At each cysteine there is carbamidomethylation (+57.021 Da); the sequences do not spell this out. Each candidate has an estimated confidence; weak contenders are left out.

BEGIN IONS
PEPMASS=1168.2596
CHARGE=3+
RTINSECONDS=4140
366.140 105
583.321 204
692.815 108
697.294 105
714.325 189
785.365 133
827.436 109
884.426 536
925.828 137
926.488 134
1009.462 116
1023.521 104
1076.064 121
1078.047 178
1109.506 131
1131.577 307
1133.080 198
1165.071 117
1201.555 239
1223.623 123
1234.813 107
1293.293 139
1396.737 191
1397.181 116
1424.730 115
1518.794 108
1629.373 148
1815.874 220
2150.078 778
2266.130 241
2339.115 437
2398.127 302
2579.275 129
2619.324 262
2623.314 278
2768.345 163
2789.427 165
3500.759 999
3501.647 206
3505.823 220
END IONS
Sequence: GQNEWVAVDQILPNQIQSVAIYEDTFVNGVR
P(correct): 0.60
Neutral mass: 3501.757 Da
Ion assignments: b6-NH3 = 697.294; b6 = 714.325; b7 = 785.365; b8 = 884.426; b10-H2O = 1109.506; y19 = 2150.078; b23-NH3 = 2579.275; y23 = 2619.324; y25 = 2789.427

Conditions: Species: Chryseobacterium nematophagum. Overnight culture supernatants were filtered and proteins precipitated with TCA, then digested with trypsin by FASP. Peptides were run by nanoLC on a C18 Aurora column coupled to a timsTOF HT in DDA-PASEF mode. Recorded for this sample: material: culture supernatant (secreted proteins); genotype: wild type; time: overnight culture; extract: TCA precipitation. The proteins underwent trypsin digestion. The measurements were made on timsTOF HT.